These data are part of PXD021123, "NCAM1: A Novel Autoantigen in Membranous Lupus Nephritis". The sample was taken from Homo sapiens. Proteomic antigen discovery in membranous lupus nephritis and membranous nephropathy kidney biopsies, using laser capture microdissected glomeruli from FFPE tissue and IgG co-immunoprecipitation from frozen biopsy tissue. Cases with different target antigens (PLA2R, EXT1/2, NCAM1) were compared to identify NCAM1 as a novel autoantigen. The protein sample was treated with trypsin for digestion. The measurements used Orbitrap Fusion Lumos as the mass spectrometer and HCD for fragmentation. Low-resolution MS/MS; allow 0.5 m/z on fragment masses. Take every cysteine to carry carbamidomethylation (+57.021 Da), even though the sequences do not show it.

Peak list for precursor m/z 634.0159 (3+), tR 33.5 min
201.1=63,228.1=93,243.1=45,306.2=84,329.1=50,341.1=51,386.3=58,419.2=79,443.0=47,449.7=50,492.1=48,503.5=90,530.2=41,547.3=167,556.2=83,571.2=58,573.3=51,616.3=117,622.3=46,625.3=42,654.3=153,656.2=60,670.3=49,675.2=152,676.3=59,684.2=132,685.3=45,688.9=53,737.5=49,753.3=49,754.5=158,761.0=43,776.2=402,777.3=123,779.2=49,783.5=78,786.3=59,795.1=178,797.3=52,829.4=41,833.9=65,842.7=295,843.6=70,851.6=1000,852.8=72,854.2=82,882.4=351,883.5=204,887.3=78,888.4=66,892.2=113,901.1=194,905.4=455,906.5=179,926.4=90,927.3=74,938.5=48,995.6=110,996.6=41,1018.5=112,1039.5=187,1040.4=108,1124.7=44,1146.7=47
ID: VVLNK(me)ADQIETQQLMR
Confidence: 55%
Other candidates: VVLNKAD(me)QIETQQLMR [30%]; other [15%]
Too few site-determining ions to place the modification firmly.
Marked peaks, taking the likeliest candidate: 306.2 (y2); 419.2 (y3); 547.3 (y4); 675.2 (y5); 676.3 (y5 13C); 754.5 (b7); 776.2 (y6); 777.3 (y6 13C); 795.1 (y13^2+); 842.7 (y14-H2O^2+); 851.6 (y14^2+); 882.4 (b8); 883.5 (b8 13C); 887.3 (y7-H2O); 901.1 (y15^2+); 905.4 (y7); 906.5 (y7 13C); 995.6 (b9); 996.6 (b9 13C); 1018.5 (y8); 1124.7 (b10); 1146.7 (y9)